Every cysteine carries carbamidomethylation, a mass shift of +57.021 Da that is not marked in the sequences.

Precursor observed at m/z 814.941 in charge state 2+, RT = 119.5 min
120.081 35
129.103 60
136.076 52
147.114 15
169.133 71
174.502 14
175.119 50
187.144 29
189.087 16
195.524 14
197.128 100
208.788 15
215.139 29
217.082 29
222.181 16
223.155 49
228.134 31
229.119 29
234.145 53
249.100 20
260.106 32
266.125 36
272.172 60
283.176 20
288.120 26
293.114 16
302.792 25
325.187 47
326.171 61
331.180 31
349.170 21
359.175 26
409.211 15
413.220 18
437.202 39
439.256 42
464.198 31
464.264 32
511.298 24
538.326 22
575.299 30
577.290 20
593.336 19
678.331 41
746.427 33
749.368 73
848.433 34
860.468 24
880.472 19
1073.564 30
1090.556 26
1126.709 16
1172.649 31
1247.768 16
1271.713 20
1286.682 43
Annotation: 147.114 [y1], 234.145 [y2], 349.170 [y3], 464.198 [y4], 577.290 [y5], 678.331 [y6], 749.368 [y7], 848.433 [y8], 1090.556 [y10], 1286.682 [y12], 215.139 [b2], 129.103 [y1-18], 197.128 [b2-18], 325.187 [b3-18], 326.171 [b3-17], 187.144 [a2], 439.256 [internal-PVEL], 538.326 [internal-PVELV]
Top hit: LTQPVELVATLDDSK
Match probability: 99%
Mods: none | Matched intensity: 41% | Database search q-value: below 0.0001 | Source protein: Alkyl hydroperoxide reductase subunit F (ahpF, B4ETU4) | Residues: 17-31 | Species: Proteus mirabilis | Precursor neutral mass: 1627.867 Da

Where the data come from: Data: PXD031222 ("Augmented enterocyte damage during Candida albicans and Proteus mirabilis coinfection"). The study's record names Candida albicans and Proteus mirabilis HI4320. Experimental condition: strain: HI4320; medium: KBM cell culture medium; treatment: none (unconditioned medium); time: 5 h. Proteins were subjected to digestion with trypsin. For these measurements the instrument was Q Exactive HF.